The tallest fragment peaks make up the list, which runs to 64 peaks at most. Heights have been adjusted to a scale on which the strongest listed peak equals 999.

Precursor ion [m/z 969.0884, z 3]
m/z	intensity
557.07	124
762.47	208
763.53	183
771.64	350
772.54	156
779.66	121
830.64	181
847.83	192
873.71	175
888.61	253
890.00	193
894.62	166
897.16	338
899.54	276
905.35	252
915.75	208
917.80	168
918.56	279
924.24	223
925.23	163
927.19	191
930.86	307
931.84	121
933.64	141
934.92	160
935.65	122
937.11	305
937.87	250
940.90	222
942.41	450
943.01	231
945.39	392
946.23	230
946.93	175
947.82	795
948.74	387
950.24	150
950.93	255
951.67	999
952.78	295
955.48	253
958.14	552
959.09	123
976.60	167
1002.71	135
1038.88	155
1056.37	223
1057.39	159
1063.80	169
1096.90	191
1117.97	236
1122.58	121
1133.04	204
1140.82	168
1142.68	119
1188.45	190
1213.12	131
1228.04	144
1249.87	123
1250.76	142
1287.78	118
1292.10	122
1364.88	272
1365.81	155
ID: VHSNSFASTSGSSDPSTM[Oxidation]ASGDLGTVDM[Oxidation]K
Reliability: 90%
Other candidates: none found
Mass error: +1.5 ppm
Explained intensity: 14%
Bonds covered: 3 of 28
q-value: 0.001
Matched peaks: y9 = 951.67, y15++ = 771.64, y9 13C = 952.78, y7-NH3 or y15-H2O++ = 762.47, y8 = 894.62

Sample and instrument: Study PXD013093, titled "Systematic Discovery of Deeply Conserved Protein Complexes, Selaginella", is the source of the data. Species sampled: Selaginella moellendorffii. Sample conditions: run type: fraction series; material: green tissue; extract: native protein extract, size exclusion chromatography; fraction: SEC fraction 12. Proteins were cut into peptides with trypsin. Mass spectrometer: Orbitrap Fusion Lumos. Low-resolution MS/MS; allow 0.5 m/z on fragment masses.